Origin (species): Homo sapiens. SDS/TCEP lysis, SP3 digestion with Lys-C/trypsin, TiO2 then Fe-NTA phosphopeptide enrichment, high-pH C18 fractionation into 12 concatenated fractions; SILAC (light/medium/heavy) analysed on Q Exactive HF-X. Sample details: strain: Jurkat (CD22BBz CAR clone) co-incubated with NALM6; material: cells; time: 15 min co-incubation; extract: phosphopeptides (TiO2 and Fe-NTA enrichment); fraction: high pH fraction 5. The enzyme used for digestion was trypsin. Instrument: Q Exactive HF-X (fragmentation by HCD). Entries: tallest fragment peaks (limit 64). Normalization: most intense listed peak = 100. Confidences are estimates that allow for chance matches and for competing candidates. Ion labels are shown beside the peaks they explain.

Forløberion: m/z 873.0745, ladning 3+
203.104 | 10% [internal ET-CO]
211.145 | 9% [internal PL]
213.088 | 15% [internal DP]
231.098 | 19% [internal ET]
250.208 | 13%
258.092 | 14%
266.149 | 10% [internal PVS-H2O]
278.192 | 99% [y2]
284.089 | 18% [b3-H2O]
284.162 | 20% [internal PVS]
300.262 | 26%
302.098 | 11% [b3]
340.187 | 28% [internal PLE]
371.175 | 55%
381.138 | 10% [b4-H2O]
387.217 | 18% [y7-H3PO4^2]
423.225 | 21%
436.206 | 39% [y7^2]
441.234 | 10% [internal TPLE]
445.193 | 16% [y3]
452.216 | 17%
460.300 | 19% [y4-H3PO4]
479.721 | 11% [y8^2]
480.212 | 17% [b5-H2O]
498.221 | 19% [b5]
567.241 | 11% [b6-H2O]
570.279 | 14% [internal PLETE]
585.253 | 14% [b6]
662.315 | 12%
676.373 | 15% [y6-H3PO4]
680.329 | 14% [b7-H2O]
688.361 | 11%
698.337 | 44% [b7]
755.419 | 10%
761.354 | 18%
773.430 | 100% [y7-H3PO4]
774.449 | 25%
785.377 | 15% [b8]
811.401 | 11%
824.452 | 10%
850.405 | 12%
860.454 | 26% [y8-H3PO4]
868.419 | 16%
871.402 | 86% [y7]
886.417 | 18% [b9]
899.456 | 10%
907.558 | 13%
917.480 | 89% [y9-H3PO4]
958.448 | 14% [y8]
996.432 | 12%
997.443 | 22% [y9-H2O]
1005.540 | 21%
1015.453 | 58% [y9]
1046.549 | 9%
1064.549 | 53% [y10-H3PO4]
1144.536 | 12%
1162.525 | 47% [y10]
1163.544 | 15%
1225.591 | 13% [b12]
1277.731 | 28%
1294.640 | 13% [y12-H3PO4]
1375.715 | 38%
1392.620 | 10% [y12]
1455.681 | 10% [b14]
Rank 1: EGDPVSLSTPLETEFGSPSELS[Phospho]PR[Label:13C(6)]
How sure: 99%
Monoisotopic mass: 2616.1940 Da
Backbone bonds with an ion: 13 of 23
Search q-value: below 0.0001
From protein: Telomerase Cajal body protein 1 (WRAP53, Q9BUR4)
Location: 69-92
Organism: Homo sapiens
Neutral mass: 2616.202 Da
Order not shown by the fragments: E1-D3, P4-V5, P10-E12, T13-E14, P18-L21, P23-R24